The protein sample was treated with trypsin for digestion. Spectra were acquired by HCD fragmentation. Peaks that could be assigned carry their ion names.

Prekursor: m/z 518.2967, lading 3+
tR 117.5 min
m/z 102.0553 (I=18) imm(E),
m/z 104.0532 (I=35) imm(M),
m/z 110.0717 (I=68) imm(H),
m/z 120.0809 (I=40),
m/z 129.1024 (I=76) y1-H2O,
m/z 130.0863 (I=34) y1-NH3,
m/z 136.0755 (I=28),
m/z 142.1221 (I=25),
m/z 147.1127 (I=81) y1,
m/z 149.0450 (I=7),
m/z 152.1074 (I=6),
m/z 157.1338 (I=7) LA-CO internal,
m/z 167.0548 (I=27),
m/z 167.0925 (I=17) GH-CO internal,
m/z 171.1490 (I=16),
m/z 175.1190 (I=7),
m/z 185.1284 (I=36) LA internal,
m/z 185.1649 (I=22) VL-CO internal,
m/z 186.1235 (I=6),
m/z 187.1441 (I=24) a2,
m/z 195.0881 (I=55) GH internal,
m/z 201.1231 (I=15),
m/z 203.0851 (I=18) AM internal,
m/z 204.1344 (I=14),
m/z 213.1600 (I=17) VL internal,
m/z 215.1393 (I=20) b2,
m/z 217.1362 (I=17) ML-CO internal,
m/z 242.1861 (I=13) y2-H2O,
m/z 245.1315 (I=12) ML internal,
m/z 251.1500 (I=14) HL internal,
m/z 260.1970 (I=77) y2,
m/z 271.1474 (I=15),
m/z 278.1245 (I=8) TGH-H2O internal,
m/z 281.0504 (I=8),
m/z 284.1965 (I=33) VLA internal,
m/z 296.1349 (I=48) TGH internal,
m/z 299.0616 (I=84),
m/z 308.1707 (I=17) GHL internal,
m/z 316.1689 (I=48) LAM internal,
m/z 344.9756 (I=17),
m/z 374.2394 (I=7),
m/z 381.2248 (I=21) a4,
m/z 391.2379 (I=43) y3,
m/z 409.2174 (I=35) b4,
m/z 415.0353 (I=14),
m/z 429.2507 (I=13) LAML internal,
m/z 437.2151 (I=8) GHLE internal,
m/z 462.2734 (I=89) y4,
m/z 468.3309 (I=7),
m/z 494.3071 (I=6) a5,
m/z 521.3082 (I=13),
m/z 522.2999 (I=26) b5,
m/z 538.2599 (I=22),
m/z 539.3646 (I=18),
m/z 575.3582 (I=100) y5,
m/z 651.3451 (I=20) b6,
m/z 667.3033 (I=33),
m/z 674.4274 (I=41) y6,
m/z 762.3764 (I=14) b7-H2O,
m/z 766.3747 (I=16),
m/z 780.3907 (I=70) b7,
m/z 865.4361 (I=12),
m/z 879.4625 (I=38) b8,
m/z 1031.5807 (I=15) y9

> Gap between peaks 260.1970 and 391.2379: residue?
The peaks are 131.0409 apart, matching methionine (M) with residue mass 131.0405.

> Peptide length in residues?
Residues: 14.

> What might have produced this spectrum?
LTGHLEEVVLAMLK - secure

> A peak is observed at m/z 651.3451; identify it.
What appears at m/z 651.3451 is b6, namely the first 6 residues (LTGHLE), charge 1+.

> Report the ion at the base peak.
m/z 575.3582 is assigned as y5, that is, the last 5 residues (LAMLK), charge 1+.

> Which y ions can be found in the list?
y1, y2, y3, y4, y5, y6 and y9.